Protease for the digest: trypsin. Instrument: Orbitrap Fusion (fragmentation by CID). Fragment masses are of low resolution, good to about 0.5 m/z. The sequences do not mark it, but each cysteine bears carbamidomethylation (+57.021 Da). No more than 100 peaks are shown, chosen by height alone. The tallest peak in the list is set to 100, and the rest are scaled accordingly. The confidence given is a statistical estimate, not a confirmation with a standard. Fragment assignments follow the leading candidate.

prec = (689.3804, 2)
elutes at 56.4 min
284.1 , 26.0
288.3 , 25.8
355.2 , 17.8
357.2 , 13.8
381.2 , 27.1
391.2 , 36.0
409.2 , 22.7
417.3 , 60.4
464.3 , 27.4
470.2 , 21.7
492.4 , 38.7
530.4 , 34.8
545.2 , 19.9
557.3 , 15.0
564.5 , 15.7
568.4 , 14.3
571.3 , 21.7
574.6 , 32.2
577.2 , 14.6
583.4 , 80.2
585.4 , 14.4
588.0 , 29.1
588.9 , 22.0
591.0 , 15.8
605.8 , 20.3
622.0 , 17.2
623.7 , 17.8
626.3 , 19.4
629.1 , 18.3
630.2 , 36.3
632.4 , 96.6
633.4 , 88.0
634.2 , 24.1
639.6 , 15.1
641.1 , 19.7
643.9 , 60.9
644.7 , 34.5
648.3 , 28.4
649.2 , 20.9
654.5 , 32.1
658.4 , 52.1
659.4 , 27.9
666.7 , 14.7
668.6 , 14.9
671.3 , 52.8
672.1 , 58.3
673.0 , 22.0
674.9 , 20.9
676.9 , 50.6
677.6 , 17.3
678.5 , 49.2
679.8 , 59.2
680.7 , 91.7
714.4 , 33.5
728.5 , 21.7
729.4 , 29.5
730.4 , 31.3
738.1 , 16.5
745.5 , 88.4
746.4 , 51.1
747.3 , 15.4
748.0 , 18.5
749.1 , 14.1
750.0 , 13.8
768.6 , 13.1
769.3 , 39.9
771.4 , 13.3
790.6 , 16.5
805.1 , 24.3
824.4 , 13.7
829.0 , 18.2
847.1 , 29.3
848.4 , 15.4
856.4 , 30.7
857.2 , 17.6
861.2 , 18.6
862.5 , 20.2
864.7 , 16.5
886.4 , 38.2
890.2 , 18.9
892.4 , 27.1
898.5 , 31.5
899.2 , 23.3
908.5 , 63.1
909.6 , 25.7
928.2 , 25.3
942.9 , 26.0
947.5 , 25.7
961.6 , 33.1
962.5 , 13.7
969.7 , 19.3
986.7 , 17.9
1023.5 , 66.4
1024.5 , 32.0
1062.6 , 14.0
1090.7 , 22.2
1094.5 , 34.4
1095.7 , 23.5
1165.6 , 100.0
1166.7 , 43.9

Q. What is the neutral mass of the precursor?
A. Applying (m/z − 1.00728) × 2 yields 1376.746 Da.

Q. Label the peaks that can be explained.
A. 288.3: y2 +LR | 417.3: y3 +E | 530.4: y4 +I | 658.4: y5 +Q | 745.5: y6 +S | 908.5: y7 +Y | 1023.5: y8 +D | 1094.5: y9 +A | 1165.6: y10 +A | 583.4: y10(2+) | 284.1: b3 +LVA | 355.2: b4 +A | 470.2: b5 +D | 848.4: b8 +YSQ | 961.6: b9 +I | 680.7: precursor-H2O(2+) | 659.4: y5 isotope | 746.4: y6 isotope | 909.6: y7 isotope | 962.5: b9 isotope | 1024.5: y8 isotope | 1166.7: y10 isotope

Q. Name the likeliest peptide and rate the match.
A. LVAADYSQIELR (very high)

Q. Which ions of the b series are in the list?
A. b3, b4, b5, b8 and b9.

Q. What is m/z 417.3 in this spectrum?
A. The peak at m/z 417.3 belongs to y3, i.e. the last 3 residues (ELR), charge 1+.

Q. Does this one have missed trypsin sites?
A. Count: 0.